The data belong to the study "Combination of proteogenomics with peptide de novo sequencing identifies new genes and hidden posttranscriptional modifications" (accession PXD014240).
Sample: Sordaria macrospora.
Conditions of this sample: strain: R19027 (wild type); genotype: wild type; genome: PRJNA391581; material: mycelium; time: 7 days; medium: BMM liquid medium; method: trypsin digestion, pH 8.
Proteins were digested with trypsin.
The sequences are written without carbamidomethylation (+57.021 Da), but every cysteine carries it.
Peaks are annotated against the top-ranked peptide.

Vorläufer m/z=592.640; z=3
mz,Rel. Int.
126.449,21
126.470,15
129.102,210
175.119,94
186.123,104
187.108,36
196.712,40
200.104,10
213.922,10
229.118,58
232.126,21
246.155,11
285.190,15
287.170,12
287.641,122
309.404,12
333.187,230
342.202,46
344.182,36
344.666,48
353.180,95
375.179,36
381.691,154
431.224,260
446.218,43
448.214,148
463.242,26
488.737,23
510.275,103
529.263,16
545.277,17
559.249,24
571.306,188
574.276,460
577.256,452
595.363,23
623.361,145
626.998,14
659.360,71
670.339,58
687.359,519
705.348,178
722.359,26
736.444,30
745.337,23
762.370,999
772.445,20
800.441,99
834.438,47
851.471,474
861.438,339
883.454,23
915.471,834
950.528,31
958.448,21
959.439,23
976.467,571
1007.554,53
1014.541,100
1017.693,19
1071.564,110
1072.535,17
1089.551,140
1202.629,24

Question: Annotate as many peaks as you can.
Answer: 175.119 [y1 +R]; 246.155 [y2 +A]; 333.187 [y3 +S]; 448.214 [y4 +D]; 577.256 [y5 +E]; 705.348 [y6 +K]; 353.180 [y6^2]; 762.370 [y7 +G]; 381.691 [y7^2]; 861.438 [y8 +V]; 431.224 [y8^2]; 976.467 [y9 +D]; 488.737 [y9^2]; 1089.551 [y10 +L]; 545.277 [y10^2]; 1202.629 [y11 +L]; 375.179 [b3 +RAM[Oxidation]]; 446.218 [b4 +A]; 574.276 [b5 +Q]; 287.641 [b5^2]; 687.359 [b6 +L]; 344.182 [b6^2]; 800.441 [b7 +L]; 915.471 [b8 +D]; 1014.541 [b9 +V]; 1071.564 [b10 +G]; 722.359 [b13^2 +KED]; 559.249 [y5-H2O]; 344.666 [y6-NH3^2]; 745.337 [y7-NH3]; 958.448 [y9-H2O]; 959.439 [y9-NH3]; 1072.535 [y10-NH3]; 510.275 [b5-CH4SO]; 623.361 [b6-CH4SO]; 670.339 [b6-NH3]; 736.444 [b7-CH4SO]; 851.471 [b8-CH4SO]; 1007.554 [b10-CH4SO]; 659.360 [a6]; 772.445 [a7]; 571.306 [prec-CH4SO^3]; 186.123 [int(GK)]; 200.104 [int(AQ)]; 229.118 [int(LD)]; 285.190 [int(VGK)]; 342.202 [int(LLD)]

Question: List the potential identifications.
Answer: RAM[Oxidation]AQLLDVGKEDSAR [0.99]